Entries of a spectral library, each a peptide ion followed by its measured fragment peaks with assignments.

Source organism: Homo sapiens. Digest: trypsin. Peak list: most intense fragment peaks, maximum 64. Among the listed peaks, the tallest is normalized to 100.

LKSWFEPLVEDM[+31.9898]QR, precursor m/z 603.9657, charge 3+
143.117 4
145.096 2
147.112 4
157.133 3
159.091 3 Imm-W
166.086 2
171.111 2
171.148 4
173.092 2
173.128 2
175.119 24 y1
183.149 13 internal-PL-CO
185.165 6 internal-LV-CO
197.128 2
199.180 5
200.139 4
201.122 5
211.143 5 internal-PL
212.101 2
213.159 5 internal-LV
227.101 2 internal-EP
232.139 3
235.107 3
249.157 2
251.067 7
263.138 11
274.119 7 internal-SW
277.117 4 internal-FE
286.149 2 y2-NH3
290.146 3
303.176 2 y2
307.199 4
321.130 3
322.184 2
338.159 2
353.110 2
405.177 3 y6²⁺
421.188 2
445.232 4
462.125 2
466.204 12 y3
510.241 3 y8²⁺
575.277 3
581.231 31 y4
586.271 3
587.242 2
593.858 2
668.312 2
692.266 5 y5-H2O
710.274 100 y5
756.328 6
761.359 13
768.410 3
770.375 4
791.396 17 b6
792.412 6
795.418 3
809.338 78 y6
859.469 3
860.461 2
879.396 2
922.424 16 y7
1001.539 15 b8
1019.471 16 y8
Match probability: 90%